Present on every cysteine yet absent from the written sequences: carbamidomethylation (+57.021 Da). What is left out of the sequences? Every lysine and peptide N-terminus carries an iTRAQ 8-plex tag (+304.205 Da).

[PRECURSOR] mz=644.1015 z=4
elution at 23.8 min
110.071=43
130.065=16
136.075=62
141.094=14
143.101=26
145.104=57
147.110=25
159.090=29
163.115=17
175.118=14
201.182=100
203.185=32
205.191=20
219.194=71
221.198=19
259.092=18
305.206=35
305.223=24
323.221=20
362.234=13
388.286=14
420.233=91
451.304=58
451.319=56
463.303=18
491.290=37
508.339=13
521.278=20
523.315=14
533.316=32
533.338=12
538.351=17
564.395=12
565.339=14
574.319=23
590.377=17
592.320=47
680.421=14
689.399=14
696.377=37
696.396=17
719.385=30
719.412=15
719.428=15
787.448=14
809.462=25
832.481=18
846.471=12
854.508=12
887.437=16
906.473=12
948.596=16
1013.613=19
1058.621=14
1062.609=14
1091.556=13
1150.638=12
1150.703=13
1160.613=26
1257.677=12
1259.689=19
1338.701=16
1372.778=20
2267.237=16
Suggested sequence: DLYINQAIQM(ox)DVAGNRK
Certainty: good
Modifications: oxidation on M10; Formula: C97[13C]14H185N31[15N]2O34S; Monoisotopic mass: 2572.3893 Da; Intensity explained: 22%; Bond coverage: 7 of 16; Precursor neutral mass: 2572.377 Da
Explained peaks:
Imm-Y	136.075
b1+	420.233
y1+	451.319
y7-H2O++	523.315
b2+	533.316
b3+	696.396
b4+	809.462
y5-NH3+	832.481
b5-NH3+	906.473
y6+	948.596
y9+	1338.701

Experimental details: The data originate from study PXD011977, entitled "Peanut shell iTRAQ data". Origin (species): Arachis hypogaea. Experimental condition: run type: fraction series; material: shell; extract: high-pH reversed-phase peptide fraction; itraq channels: mixed treatment conditions. Peptides were produced with trypsin as the protease. Tandem mass spectra were obtained on TripleTOF 5600.